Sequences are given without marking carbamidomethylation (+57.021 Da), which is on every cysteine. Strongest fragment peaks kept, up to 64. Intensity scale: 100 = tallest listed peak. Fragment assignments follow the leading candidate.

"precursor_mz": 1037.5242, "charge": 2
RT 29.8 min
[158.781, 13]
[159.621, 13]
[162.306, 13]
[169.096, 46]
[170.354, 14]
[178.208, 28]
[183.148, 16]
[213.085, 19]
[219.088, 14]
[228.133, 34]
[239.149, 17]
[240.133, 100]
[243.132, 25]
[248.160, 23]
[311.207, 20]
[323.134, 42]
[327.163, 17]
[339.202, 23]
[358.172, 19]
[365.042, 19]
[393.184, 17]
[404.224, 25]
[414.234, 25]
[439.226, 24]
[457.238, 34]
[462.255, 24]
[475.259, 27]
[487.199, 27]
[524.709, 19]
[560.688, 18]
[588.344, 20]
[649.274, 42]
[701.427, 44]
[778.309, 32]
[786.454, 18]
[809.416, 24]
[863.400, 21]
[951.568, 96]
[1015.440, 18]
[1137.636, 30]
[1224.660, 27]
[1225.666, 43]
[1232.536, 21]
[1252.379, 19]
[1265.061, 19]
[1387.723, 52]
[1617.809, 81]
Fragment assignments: 404.22 = y4, 475.26 = y5 +A, 588.34 = y6 +I, 701.43 = y7 +I, 951.57 = y9 +HI, 1137.64 = y11 +AD, 1224.66 = y12 +S, 1387.72 = y13 +Y, 1617.81 = y15 +TE, 809.42 = y15++, 358.17 = b3 +DNK, 457.24 = b4 +V, 439.23 = b4-H2O
Top hit: DNKVTEYSADHIIIATGAR, confident
Modified residues: none
Elemental formula: C89H144N26O31
Theoretical neutral mass: 2073.0491 Da
Mass error: -7.3 ppm
Share of listed intensity explained: 37%
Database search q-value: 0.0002
Species: Flavobacterium johnsoniae
Precursor neutral mass: 2073.034 Da
Order taken from the database: D1-K3, T5-E6, A9-D10, H11-I12, T16-R19

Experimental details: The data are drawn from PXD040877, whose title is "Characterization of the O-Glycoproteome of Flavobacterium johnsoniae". The sample analysed here came from Flavobacterium johnsoniae UW101. Sample conditions: strain: UW101; material: soluble fraction; extract: SDS-PAGE gel bands, trypsin digest. Cleavage enzyme: trypsin. The instrument was Orbitrap Fusion Lumos.